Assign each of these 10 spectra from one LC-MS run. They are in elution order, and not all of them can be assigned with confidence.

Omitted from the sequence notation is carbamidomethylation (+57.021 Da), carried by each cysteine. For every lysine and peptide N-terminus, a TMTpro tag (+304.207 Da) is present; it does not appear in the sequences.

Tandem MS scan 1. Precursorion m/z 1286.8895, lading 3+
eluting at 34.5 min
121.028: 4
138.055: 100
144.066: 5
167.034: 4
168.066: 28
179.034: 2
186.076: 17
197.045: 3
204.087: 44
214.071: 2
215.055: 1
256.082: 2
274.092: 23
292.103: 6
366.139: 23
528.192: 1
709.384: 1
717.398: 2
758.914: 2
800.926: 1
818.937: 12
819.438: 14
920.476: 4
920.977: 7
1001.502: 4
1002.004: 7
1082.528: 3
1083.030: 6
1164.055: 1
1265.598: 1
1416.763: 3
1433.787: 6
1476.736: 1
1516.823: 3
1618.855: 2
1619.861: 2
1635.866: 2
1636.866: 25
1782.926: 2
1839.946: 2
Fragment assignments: -
Peptide matches: unassigned
Precursor neutral mass: 3857.647 Da

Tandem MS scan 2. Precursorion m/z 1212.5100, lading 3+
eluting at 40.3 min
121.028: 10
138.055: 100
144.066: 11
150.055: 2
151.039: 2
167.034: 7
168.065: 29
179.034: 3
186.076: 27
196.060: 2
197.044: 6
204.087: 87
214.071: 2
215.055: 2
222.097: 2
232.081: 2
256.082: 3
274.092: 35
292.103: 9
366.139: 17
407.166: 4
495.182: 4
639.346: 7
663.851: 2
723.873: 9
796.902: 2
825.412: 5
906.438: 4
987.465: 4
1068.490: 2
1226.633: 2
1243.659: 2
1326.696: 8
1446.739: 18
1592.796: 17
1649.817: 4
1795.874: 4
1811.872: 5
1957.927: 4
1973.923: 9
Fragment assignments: -
Peptide matches: unknown
Precursor neutral mass: 3634.508 Da

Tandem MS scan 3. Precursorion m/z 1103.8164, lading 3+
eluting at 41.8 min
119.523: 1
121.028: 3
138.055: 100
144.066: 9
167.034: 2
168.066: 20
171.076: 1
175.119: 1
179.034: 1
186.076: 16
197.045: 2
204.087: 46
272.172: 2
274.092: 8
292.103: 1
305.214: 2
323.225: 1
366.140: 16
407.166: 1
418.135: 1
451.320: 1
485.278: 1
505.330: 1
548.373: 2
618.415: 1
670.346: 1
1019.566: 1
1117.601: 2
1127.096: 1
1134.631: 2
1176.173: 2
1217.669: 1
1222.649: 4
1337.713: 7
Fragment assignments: [(138.06, "oxonium HexNAc fragment"), (204.09, "oxonium HexNAc"), (168.07, "oxonium HexNAc-2H2O"), (186.08, "oxonium HexNAc-H2O"), (366.14, "oxonium HexHexNAc"), (144.07, "oxonium HexNAc fragment"), (1337.71, "Y1"), (1134.63, "Y0"), (305.21, "intact tag"), (1019.57, "b7"), (505.33, "b2"), (618.42, "b3")]
Peptide matches:
* SIINATDP with an N-glycan of about 2175 Da, composition not settled (good, 90%)
Precursor neutral mass: 3308.427 Da

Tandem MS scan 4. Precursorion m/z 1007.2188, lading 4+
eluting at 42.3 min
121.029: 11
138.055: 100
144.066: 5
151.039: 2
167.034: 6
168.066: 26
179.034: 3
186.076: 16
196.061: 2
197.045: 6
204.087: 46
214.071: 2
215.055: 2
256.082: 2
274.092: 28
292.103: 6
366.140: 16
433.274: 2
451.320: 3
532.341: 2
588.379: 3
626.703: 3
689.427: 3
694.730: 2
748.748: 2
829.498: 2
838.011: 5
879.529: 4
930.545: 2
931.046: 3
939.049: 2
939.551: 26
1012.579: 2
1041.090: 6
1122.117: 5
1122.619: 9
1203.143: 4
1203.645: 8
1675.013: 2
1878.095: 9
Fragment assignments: [(138.06, "oxonium HexNAc fragment"), (204.09, "oxonium HexNAc"), (274.09, "oxonium NeuAc-H2O"), (939.55, "Y1(2+)"), (168.07, "oxonium HexNAc-2H2O"), (366.14, "oxonium HexHexNAc"), (186.08, "oxonium HexNAc-H2O"), (1122.62, "Y3(2+) isotope"), (1878.10, "Y1"), (1203.65, "Y4(2+) isotope"), (1041.09, "Y2(2+)"), (292.10, "oxonium NeuAc"), (144.07, "oxonium HexNAc fragment"), (1122.12, "Y3(2+)"), (838.01, "Y0(2+)"), (1203.14, "Y4(2+)"), (626.70, "Y1(3+)"), (689.43, "y3"), (451.32, "y1"), (588.38, "y2"), (1675.01, "Y0"), (1012.58, "y6-H2O"), (433.27, "b1"), (532.34, "b2")]
Peptide matches:
* QVIQN[Glycan:HexNAc4Hex5Fuc1NeuAc2]VTHK (good, 90%)
Mass error: +2.1 ppm
Precursor neutral mass: 4024.846 Da

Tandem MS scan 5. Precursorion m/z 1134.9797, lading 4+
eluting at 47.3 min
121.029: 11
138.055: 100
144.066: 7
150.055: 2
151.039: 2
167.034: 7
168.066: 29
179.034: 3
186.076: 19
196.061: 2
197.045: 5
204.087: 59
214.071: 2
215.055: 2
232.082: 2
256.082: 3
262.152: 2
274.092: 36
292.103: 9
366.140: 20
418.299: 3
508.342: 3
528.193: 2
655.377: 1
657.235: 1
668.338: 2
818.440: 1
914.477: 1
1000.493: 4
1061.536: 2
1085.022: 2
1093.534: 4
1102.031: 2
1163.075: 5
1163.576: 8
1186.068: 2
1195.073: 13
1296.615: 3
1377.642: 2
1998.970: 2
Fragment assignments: [(138.06, "oxonium HexNAc fragment"), (204.09, "oxonium HexNAc"), (168.07, "oxonium HexNAc-2H2O"), (366.14, "oxonium HexHexNAc"), (186.08, "oxonium HexNAc-H2O"), (1195.07, "Y1(2+)"), (144.07, "oxonium HexNAc fragment"), (1093.53, "Y0(2+)"), (508.34, "y2"), (1296.62, "Y2(2+)"), (418.30, "b1"), (528.19, "oxonium Hex2HexNAc"), (1377.64, "Y3(2+)"), (655.38, "y3"), (818.44, "y4"), (914.48, "y5-CH4SO")]
Peptide matches:
* ISEENETTCYM[Oxidation]GK plus an N-glycan near 2351 Da; its composition is open (good, 90%)
Precursor neutral mass: 4535.890 Da

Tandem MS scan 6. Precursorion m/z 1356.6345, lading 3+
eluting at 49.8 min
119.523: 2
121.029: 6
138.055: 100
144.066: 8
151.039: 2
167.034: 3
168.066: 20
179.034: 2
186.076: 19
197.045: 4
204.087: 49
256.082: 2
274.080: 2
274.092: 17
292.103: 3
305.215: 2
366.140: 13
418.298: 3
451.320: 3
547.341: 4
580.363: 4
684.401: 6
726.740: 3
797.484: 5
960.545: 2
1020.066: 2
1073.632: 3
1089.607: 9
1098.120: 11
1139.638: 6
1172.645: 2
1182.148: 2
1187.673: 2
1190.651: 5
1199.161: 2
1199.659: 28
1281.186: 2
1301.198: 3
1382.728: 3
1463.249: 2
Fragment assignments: [(138.06, "oxonium HexNAc fragment"), (204.09, "oxonium HexNAc"), (1199.66, "Y1(2+)"), (168.07, "oxonium HexNAc-2H2O"), (186.08, "oxonium HexNAc-H2O"), (274.09, "oxonium NeuAc-H2O"), (366.14, "oxonium HexHexNAc"), (1098.12, "Y0(2+)"), (144.07, "oxonium HexNAc fragment"), (684.40, "b3"), (797.48, "b4"), (580.36, "y2"), (547.34, "b2"), (1301.20, "Y2(2+)"), (451.32, "y1"), (1073.63, "b6"), (418.30, "b1"), (292.10, "oxonium NeuAc"), (960.55, "b5"), (1463.25, "Y4(2+)"), (305.22, "intact tag"), (1187.67, "b7")]
Peptide matches:
* LEHLYLNN[Glycan:HexNAc3Hex6NeuAc1]NSIEK (good, 90%)
Mass error: +1.7 ppm
Precursor neutral mass: 4066.882 Da

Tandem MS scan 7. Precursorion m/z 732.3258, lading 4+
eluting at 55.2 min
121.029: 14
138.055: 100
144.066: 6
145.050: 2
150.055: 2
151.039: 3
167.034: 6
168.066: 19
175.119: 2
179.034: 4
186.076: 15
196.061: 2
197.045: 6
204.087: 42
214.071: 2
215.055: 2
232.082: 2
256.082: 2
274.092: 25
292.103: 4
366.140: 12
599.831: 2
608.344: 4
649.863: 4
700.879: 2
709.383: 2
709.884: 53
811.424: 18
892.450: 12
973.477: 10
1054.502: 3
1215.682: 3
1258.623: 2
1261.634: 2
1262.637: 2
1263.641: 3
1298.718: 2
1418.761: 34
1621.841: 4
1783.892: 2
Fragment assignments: -
Peptide matches: no reliable match
Precursor neutral mass: 2925.274 Da

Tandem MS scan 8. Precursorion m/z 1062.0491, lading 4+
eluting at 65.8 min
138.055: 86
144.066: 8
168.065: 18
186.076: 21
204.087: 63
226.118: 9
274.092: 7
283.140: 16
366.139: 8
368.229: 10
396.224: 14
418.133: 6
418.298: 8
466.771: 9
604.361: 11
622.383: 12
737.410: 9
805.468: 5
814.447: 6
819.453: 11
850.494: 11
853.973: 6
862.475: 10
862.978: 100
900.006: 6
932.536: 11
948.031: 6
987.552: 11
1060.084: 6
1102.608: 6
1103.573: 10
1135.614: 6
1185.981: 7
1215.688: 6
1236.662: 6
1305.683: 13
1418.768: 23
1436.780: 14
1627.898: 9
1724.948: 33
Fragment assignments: -
Peptide matches: none found
Precursor neutral mass: 4244.167 Da

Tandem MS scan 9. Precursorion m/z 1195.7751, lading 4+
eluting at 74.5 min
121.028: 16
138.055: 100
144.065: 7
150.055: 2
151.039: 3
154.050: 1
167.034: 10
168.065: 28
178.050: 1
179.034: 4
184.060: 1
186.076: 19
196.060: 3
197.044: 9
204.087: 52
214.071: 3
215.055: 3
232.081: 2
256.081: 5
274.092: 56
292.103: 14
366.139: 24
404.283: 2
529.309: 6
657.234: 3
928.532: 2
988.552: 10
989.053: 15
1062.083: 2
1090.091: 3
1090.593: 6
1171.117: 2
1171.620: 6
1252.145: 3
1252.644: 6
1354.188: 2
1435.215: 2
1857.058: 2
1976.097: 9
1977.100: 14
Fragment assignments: -
Peptide matches: unknown
Precursor neutral mass: 4779.071 Da

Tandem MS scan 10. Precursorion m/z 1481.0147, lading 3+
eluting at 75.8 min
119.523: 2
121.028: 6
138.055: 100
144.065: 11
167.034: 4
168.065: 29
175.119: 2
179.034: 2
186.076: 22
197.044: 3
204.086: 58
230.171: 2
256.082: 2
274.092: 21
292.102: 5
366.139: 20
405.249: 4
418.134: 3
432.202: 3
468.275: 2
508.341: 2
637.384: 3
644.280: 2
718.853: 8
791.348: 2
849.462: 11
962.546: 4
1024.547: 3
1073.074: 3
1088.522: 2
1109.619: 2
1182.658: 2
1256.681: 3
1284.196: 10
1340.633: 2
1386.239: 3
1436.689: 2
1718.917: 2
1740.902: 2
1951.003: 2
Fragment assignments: [(138.06, "oxonium HexNAc fragment"), (204.09, "oxonium HexNAc"), (168.07, "oxonium HexNAc-2H2O"), (186.08, "oxonium HexNAc-H2O"), (274.09, "oxonium NeuAc-H2O"), (366.14, "oxonium HexHexNAc"), (144.07, "oxonium HexNAc fragment"), (849.46, "y5"), (1284.20, "Y1(2+)"), (292.10, "oxonium NeuAc"), (962.55, "y6"), (1256.68, "y8"), (637.38, "y3"), (508.34, "y2"), (1182.66, "Y0(2+)"), (468.28, "b1"), (1109.62, "y7")]
Peptide matches:
* YLGN[Glycan:HexNAc4Hex6NeuAc1]ATAIFFLPDEGK via the M+1 peak (good, 90%)
Precursor neutral mass: 4440.022 Da (M+1 peak)

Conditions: The sample derives from Homo sapiens. Glycoproteomic profiling of human aortic valve leaflets to study extracellular matrix and proteoglycan (hyalectan) remodeling in calcific aortic valve disease. Control valves from transplant donors were compared with noncalcified and calcified regions of diseased valves, multiplexed by TMTpro labelling with a pooled reference channel. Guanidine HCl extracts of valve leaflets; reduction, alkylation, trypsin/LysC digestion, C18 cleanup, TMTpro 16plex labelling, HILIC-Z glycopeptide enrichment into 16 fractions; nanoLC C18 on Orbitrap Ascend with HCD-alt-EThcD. Conditions of this sample: material: aortic valve leaflet; extract: guanidine HCl extract, glycopeptide enriched (HILIC-Z); multiplexed groups: control valve, noncalcified and calcified regions of diseased valve, pooled reference. The protease here was trypsin. The instrument in this experiment was Orbitrap Ascend; ions were fragmented by HCD.